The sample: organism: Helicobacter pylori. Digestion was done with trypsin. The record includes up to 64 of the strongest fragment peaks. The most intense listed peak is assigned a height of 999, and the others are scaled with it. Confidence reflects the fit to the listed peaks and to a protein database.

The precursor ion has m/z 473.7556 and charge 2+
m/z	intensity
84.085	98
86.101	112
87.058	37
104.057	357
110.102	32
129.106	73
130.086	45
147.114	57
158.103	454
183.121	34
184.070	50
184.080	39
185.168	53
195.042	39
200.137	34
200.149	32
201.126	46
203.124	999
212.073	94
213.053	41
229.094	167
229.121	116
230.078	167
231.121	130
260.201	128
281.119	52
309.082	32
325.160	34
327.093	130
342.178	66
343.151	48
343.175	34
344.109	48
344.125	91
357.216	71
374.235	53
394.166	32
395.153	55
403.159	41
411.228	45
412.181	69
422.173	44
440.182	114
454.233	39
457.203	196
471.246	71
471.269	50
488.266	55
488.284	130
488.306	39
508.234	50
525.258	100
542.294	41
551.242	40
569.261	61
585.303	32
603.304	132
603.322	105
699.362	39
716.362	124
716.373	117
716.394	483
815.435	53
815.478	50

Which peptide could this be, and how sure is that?
MVLDNNLK (very strong)

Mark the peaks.
y1 = 147.11, y2 = 260.20, y3 = 374.24, y4 = 488.28, y5 = 603.30, y6 = 716.39, y7 = 815.48, b2 = 231.12, y1-NH3 = 130.09, y3-NH3 = 357.22, y5-H2O = 585.30, y6-NH3 = 699.36, a2 = 203.12, NNL internal = 342.18, LDNN internal = 457.20

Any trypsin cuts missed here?
Zero missed sites.